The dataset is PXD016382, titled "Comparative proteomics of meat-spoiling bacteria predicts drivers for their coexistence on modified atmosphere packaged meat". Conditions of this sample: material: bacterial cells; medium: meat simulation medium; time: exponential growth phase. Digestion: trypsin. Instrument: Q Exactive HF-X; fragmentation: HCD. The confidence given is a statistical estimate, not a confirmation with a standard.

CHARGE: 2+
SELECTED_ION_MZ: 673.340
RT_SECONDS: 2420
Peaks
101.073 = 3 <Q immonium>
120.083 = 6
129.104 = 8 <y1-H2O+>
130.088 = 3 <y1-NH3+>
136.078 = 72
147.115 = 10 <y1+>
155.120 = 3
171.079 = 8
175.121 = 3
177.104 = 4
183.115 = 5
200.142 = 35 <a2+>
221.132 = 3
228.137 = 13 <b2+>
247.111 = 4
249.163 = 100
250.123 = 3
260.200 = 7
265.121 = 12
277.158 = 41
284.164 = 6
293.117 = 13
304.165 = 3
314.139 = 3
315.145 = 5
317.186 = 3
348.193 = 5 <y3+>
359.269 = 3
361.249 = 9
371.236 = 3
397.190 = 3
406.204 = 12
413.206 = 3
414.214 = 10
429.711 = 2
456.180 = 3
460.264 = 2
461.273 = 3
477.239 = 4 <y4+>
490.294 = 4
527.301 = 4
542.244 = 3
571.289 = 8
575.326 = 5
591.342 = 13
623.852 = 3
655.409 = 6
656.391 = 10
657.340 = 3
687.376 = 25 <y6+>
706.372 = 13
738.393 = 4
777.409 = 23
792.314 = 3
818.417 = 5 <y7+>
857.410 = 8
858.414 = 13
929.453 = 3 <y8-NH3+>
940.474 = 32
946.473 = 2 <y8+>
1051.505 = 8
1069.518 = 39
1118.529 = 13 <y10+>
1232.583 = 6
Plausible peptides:
* NLGDQMPLENSK (confidence 90%)
Explained intensity: 19% | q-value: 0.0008 | Measured neutral mass: 1344.665 Da